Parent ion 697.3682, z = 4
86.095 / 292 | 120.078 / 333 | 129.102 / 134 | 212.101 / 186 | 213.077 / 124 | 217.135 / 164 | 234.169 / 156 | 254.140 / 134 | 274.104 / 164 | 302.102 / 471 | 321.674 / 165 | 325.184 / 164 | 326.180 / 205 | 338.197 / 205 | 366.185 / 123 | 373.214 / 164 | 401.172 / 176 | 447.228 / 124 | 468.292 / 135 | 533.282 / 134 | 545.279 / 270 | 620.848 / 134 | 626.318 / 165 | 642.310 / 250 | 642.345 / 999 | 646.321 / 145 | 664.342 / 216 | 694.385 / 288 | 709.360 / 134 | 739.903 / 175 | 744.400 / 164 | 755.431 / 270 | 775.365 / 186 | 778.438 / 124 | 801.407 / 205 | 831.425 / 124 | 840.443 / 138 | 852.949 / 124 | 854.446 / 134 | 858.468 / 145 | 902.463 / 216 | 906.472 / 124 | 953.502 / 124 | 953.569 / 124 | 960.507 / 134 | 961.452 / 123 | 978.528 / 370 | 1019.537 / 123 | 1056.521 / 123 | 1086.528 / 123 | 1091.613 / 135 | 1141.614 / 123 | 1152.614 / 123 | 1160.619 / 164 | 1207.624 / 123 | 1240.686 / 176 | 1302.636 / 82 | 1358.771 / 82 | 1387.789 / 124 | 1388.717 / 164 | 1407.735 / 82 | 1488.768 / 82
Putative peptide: PFKPLEQLMGVFPAASGNFLPPSWR
Probability correct: 0.90
Precursor mass error: +0.8 ppm; Precursor neutral mass: 2785.444 Da
Peaks accounted for: 86.095: immonium L/I | 217.135: a(2) | 321.674: y(5)²⁺ | 545.279: y(4) | 620.848: b(11)²⁺ | 642.345: y(5) | 694.385: b(12)²⁺ | 755.431: y(6) | 778.438: b(14)²⁺ | 953.569: b(8) | 1056.521: y(9)-NH3 | 1141.614: b(10) | 1207.624: y(22)²⁺ | 1240.686: b(11) | 1302.636: y(12)

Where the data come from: The sample originates from Homo sapiens. Proteolytic enzyme: trypsin. Note that the instrument was TripleTOF 5600.